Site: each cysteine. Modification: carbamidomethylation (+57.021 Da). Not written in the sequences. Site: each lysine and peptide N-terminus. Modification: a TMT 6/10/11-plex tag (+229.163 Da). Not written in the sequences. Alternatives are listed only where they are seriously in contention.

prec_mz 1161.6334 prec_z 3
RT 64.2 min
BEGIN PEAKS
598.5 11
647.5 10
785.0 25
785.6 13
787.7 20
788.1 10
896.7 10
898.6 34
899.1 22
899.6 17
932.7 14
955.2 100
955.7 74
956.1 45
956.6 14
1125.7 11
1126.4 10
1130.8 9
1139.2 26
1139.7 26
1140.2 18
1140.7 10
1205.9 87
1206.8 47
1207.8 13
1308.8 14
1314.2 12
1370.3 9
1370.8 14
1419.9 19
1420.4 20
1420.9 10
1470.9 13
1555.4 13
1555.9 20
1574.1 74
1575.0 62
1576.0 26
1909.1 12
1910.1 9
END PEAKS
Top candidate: HLEGLSEEAIMELNLPTGIPIVYELDK isolated at M+1, probability 0.85
PTMs: only the fixed ones
Intensity explained: 55%
Order not shown by the fragments: H1-A9, I10-E12, L13-N14, P16-I19, P20-V22, Y23-K27
Peak labels: b9 2+ 598.5; b12 2+ 785.0; y12 2+ 787.7; y5 896.7; b14 2+ 898.6; b15 2+ 955.2; b19 2+ 1139.2; y8 1205.9; y8 isotope 1206.8; b10 or y21 2+ 1308.8; y12-H2O 1555.9; y12 1574.1; y12 isotope 1575.0; b15 1909.1; b15 isotope 1910.1

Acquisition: Cortex lysed in SDS, S-trap tryptic digestion, N-glycopeptide enrichment by HILIC and multi-lectin (ConA, WGA, RCA120), PNGase F deglycosylation, TMT 10-plex labelling, high-pH fractionation into 15 fractions, Orbitrap Fusion Lumos LC-MS/MS. The sample: organism: Mus musculus; material: cerebral cortex; time: adult; extract: N-glycopeptides (HILIC and multi-lectin enrichment, PNGase F deglycosylated); fraction: 11. Enzymatic digestion was performed using trypsin. MS instrument: Orbitrap Fusion Lumos | fragmentation: CID. The fragment scans are low resolution (about ±0.5 m/z).